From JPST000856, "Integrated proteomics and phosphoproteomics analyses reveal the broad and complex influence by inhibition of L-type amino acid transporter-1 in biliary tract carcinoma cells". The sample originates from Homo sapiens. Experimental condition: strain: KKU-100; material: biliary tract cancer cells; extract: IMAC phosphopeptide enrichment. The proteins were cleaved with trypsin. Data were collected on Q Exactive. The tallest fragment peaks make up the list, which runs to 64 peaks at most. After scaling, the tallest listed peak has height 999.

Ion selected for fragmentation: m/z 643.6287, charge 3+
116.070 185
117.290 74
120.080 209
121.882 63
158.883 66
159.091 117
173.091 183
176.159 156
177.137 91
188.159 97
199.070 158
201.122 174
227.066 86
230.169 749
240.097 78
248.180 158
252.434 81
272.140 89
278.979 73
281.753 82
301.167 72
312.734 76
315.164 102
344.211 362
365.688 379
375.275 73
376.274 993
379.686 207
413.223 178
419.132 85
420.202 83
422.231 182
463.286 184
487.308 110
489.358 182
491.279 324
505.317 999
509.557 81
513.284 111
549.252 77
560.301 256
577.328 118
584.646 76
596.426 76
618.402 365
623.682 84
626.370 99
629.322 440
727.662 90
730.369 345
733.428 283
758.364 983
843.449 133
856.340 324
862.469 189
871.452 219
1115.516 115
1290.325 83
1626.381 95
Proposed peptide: [+229.1629]-NFS[+79.9663]S[+79.9663]EIEDLEK[+229.1629] - 99%
Formula: C72[13C]8H129N15[15N]2O33P2
Monoisotopic mass: 1927.8623 Da
Precursor error: +1.0 ppm
Matched intensity: 44%
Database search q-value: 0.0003
Order not fixed by the main ion series: S3-I6
Fragment ions: {"imm(F)": 120.080, "whole tag": 230.169, "b1": 344.211, "y1": 376.274, "a2": 463.286, "y2-H2O": 487.308, "b2": 491.279, "y2": 505.317, "b3-H3PO4": 560.301, "y3": 618.402, "y4": 733.428, "b5-H3PO4": 856.340, "y5": 862.469}